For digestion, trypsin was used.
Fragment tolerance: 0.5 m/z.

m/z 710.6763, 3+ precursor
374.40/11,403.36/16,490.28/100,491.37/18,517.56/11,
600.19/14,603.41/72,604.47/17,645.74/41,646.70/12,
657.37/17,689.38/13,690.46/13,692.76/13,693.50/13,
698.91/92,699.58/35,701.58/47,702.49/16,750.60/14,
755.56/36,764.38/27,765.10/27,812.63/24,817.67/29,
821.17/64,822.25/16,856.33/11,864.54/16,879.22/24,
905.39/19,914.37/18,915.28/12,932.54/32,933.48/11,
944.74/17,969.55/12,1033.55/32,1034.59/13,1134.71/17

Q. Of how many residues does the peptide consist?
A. 19 residues.

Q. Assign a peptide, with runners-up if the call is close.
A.
  NKMPAFGSYTTDDVLSVER (prob. 99%)

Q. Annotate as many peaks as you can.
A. 403.36 -> y3; 490.28 -> y4; 603.41 -> y5; 702.49 -> y6; 932.54 -> y8; 1033.55 -> y9; 517.56 -> y9++; 1134.71 -> y10; 692.76 -> y12++; 879.22 -> y16++; 944.74 -> y17++; 689.38 -> b6; 600.19 -> b11++; 657.37 -> b12++; 764.38 -> b14++; 821.17 -> b15++; 864.54 -> b16++; 755.56 -> b14-H2O++; 969.55 -> b18-H2O++; 491.37 -> y4 isotope; 604.47 -> y5 isotope; 933.48 -> y8 isotope; 1034.59 -> y9 isotope